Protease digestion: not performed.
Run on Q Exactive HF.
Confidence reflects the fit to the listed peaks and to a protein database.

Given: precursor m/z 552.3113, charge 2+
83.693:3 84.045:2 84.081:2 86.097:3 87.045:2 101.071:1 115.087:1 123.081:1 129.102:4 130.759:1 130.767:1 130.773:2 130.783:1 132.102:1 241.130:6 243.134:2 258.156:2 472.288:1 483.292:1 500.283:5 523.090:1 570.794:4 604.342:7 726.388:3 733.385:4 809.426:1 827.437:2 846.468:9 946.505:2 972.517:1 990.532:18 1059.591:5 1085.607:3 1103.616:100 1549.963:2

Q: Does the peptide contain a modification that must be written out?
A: No reportable modification.

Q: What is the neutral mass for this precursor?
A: Mass (neutral) 1102.608 Da, computed as (m/z − 1.00728) × 2.

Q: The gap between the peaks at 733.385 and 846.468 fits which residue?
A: The spacing comes out at 113.083. That corresponds to leucine or isoleucine (L/I), residue mass 113.084.

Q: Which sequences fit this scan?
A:
  TRLESRTQL (99%)

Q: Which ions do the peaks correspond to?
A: 84.045 = imm. E-H2O; 86.097 = imm. L/I; 101.071 = imm. Q; 132.102 = y(1); 241.130 = b(2)-NH3; 243.134 = y(2)-NH3; 258.156 = b(2); 472.288 = a(4); 500.283 = b(4); 604.342 = y(5); 726.388 = b(6)-NH3; 733.385 = y(6); 827.437 = b(7)-NH3; 846.468 = y(7); 972.517 = b(8); 1103.616 = precursor

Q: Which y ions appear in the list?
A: y1, y5, y6 and y7.

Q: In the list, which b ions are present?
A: b2, b4 and b8.